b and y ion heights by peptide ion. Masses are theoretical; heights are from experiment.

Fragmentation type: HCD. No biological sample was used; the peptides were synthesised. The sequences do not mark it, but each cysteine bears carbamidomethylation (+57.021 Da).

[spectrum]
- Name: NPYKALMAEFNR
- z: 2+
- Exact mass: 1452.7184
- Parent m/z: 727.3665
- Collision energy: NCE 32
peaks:
[175.119,12] [y1+]
[212.103,16] [b2+]
[289.162,3] [y2+]
[375.166,32] [b3+]
[436.230,12] [y3+]
[503.261,4] [b4+]
[540.287,12] [y9++]
[565.273,8] [y4+]
[574.298,11] [b5+]
[621.819,6] [y10++]
[636.310,29] [y5+]
[670.345,19] [y11++]
[687.382,9] [b6+]
[767.350,44] [y6+]
[818.423,2] [b7+]
[880.435,52] [y7+]
[889.460,2] [b8+]
[951.472,100] [y8+]
[1079.567,50] [y9+]
[1242.630,17] [y10+]

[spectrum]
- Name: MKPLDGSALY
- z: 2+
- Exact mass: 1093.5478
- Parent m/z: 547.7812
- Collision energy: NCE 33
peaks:
[182.081,100] [y1+]
[260.143,10] [b2+]
[295.165,19] [y2+]
[365.184,1] [b7++]
[400.702,1] [b8++]
[482.261,1] [y9++]
[585.307,4] [b5+]
[642.328,1] [b6+]
[729.360,9] [b7+]
[800.397,50] [b8+]
[835.420,10] [y8+]
[913.481,20] [b9+]
[963.515,3] [y9+]

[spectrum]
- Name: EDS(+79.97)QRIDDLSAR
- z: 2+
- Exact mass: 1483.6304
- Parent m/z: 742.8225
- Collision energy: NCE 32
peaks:
[175.119,31] [y1+]
[246.156,7] [y2+]
[333.188,10] [y3+]
[446.272,100] [y4+]
[473.259,10] [y8++]
[537.289,46] [y9++]
[561.299,42] [y5+]
[620.788,13] [y10++]
[676.326,47] [y6+]
[789.410,27] [y7+]

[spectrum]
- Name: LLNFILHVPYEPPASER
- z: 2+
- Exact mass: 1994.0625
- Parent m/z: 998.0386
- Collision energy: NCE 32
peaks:
[175.119,4] [y1+]
[227.175,3] [b2+]
[341.218,9] [b3+]
[488.287,17] [b4+]
[601.371,10] [b5+]
[641.315,1] [y11++]
[656.336,32] [y6+]
[697.857,4] [y12++]
[714.455,4] [b6+]
[827.933,1] [y14++]
[851.514,24] [b7+]
[884.954,3] [y15++]
[948.442,2] [y8+]
[950.582,33] [b8+]
[1045.495,100] [y9+]
[1144.563,20] [y10+]
[1281.622,22] [y11+]
[1339.741,3] [b11+]
[1394.706,10] [y12+]
[1507.790,2] [y13+]

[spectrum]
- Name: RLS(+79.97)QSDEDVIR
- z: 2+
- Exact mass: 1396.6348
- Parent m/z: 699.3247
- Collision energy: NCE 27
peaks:
[175.119,37] [y1+]
[270.192,47] [b2+]
[387.271,100] [y3+]
[502.298,18] [y4+]
[631.341,61] [y5+]
[767.308,26] [b6+]
[833.400,20] [y7+]
[961.458,60] [y8+]
[1011.378,56] [b8+]
[1128.457,25] [y9+]
[1223.530,15] [b10+]

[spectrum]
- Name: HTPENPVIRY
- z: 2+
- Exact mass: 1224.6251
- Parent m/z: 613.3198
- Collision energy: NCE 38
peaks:
[182.081,4] [y1+]
[239.114,47] [b2+]
[290.130,2] [b5++]
[338.182,4] [y2+]
[451.266,2] [y3+]
[494.267,2] [y8++]
[522.783,7] [b9++]
[579.252,2] [b5+]
[647.388,18] [y5+]
[761.430,23] [y6+]
[890.473,8] [y7+]
[987.526,100] [y8+]
[1044.558,6] [b9+]
[1088.573,9] [y9+]

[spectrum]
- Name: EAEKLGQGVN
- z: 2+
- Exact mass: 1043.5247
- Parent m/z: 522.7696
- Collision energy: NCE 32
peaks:
[133.061,100] [y1+]
[201.087,7] [b2+]
[232.129,6] [y2+]
[330.130,5] [b3+]
[458.225,3] [b4+]
[474.231,4] [y5+]
[571.309,5] [b5+]
[587.315,4] [y6+]
[715.410,8] [y7+]
[756.389,5] [b7+]
[813.410,15] [b8+]
[844.452,11] [y8+]
[912.479,6] [b9+]